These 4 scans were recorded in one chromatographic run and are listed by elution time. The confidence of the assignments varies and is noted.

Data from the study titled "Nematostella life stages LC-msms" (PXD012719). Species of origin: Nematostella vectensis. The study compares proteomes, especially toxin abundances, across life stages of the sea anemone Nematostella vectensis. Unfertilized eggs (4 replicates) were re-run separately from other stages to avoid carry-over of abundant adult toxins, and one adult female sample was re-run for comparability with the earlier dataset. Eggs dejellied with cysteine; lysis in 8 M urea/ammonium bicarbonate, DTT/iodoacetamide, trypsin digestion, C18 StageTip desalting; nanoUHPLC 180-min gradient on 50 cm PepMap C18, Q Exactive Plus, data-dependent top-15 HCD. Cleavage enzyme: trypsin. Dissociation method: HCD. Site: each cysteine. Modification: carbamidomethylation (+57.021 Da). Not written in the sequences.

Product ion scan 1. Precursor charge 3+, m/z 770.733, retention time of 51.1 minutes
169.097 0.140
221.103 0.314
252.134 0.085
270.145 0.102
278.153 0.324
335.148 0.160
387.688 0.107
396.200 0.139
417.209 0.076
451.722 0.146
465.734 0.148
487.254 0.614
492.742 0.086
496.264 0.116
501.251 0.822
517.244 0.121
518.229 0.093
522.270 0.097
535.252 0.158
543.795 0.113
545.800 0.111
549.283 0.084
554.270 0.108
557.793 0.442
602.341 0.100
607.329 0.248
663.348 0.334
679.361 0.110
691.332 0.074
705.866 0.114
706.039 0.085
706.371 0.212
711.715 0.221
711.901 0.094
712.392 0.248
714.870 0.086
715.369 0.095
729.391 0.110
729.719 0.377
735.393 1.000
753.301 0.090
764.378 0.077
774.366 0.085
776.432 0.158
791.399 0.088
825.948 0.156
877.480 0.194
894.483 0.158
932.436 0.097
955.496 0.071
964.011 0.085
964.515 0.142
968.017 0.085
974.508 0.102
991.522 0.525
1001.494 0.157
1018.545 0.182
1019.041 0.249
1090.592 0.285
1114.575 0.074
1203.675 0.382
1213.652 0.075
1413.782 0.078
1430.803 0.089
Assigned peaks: y10++ at 549.283 | b9 at 1001.494 | b10 +I at 1114.575 | b11 +V at 1213.652
Peptide call: ELSTNEEVVIVGGSHRDQKGR
Confidence: 0.30
Next best: another sequence or form (0.70)
Precursor neutral mass: 2309.177 Da

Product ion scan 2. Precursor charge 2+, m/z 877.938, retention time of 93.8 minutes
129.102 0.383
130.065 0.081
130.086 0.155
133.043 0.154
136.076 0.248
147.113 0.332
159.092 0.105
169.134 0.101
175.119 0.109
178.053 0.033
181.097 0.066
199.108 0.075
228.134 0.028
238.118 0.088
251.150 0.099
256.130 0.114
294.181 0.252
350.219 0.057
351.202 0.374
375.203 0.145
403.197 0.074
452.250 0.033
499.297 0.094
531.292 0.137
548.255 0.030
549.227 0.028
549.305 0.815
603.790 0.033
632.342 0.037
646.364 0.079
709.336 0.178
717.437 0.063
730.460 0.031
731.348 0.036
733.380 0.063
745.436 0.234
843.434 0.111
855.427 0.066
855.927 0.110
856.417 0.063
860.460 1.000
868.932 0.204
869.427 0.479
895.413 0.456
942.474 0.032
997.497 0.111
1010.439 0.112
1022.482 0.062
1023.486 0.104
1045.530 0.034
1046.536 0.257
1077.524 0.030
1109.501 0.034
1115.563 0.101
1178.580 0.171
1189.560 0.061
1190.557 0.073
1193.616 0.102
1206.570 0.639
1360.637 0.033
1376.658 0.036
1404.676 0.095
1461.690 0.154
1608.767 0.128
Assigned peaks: y1 +K at 147.113 | y2 +F at 294.181 | y3 +G at 351.202 | y4 +T at 452.250 | y5 +P at 549.305 | y6 +C at 709.336 | y7 +W at 895.413 | y8 +D at 1010.439 | y9 +V at 1109.501 | b4 at 499.297 | b5 +F at 646.364 | b6 +V at 745.436 | b7 +D at 860.460 | b8 +W at 1046.536 | b9 +C at 1206.570 | b9++ at 603.790 | b11 +PT at 1404.676 | b12 +G at 1461.690 | b12++ at 731.348 | b13 +F at 1608.767 | y1-H2O at 129.102 | y1-NH3 at 130.086 | y5-H2O at 531.292 | b7-NH3 at 843.434 | a6 at 717.437 | a9 at 1178.580 | prec-H2O++ at 868.932 | prec-NH3++ at 869.427 | internal PT-H2O at 181.097 | internal PT at 199.108 | internal PTG-H2O at 238.118 | internal PTG at 256.130 | internal QFV at 375.203 | internal PTGF at 403.197 | C(cam) immonium at 133.043 | W immonium at 159.092
Peptide call: RTIQFVDWCPTGFK
Confidence: 0.99
Next best: -
Chemical formula: C81H119N21O21S
Monoisotopic mass: 1753.8610 Da
Bond coverage: 10 of 13
Precursor neutral mass: 1753.861 Da
Order not fixed by the main ion series: R1-Q4

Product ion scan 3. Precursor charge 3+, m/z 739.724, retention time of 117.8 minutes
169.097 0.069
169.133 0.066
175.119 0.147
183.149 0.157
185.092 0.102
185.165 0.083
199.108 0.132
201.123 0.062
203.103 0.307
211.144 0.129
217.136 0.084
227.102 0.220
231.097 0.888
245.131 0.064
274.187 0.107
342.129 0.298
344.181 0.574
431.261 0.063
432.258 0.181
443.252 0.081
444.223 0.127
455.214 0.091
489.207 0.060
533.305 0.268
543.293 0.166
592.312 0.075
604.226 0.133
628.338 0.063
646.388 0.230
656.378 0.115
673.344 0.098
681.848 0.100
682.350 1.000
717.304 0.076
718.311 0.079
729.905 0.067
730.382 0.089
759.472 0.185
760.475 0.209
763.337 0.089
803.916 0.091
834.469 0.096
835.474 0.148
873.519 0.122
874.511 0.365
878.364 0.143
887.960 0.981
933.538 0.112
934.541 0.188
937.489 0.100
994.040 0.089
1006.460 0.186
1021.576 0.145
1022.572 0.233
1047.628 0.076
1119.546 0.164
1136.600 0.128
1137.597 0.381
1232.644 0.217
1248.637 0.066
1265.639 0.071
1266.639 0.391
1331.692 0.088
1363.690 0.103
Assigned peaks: y1 +R at 175.119 | y2 +V at 274.187 | y6 at 763.337 | y7 +D at 878.364 | y8 +K at 1006.460 | y9 +L at 1119.546 | y11 +VL at 1331.692 | y12++ +Q at 730.382 | y13++ +F at 803.916 | y15++ +PA at 887.960 | y16++ +V at 937.489 | y17++ +L at 994.040 | b2 +TE at 231.097 | b3 +L at 344.181 | b4 +V at 443.252 | a2 at 203.103 | internal PAFQ at 444.223 | internal PAFQV at 543.293 | internal PAFQVL at 656.378
Peptide call: TELVPAFQVLLKDCEAEVR
Confidence: 0.99
Next best: -
Chemical formula: C98H161N25O31S
Monoisotopic mass: 2216.1511 Da
Bond coverage: 12 of 18
Protein's organism: Nematostella vectensis
Precursor neutral mass: 2216.150 Da
Order not fixed by the main ion series: T1-E2, P5-A6, V9-L10, C14-E17

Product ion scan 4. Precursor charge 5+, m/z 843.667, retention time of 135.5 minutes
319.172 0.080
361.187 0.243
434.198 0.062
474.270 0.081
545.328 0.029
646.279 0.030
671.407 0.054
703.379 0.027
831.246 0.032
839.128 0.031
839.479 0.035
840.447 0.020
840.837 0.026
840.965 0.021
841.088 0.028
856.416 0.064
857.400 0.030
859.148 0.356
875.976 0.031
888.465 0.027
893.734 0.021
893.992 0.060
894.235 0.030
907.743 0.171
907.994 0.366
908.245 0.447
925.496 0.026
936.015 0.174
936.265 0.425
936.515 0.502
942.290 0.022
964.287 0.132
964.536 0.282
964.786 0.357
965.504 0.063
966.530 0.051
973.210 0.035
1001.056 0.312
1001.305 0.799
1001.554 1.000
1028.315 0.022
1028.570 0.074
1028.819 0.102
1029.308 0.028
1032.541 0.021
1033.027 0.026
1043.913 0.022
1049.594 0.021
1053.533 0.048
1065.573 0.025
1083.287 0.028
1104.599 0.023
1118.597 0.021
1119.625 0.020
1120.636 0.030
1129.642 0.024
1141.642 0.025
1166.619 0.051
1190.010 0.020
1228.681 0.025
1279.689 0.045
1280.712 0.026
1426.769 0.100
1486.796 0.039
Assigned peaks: y3 +GSR at 319.172 | y4 +D at 434.198 | y6 +PD at 646.279 | y8 +PL at 856.416 | y13 at 1486.796 | y16++ +RLD at 936.015 | y23+++ at 859.148 | b3 +NVF at 361.187 | b4 +I at 474.270 | b11-NH3 at 1166.619
Peptide call: NVFIIGATNRPDIIDPAILRPGRLDQLIYIPLPDDGSR
Confidence: 0.60
Next best: another sequence or form (0.40)
Precursor neutral mass: 4213.299 Da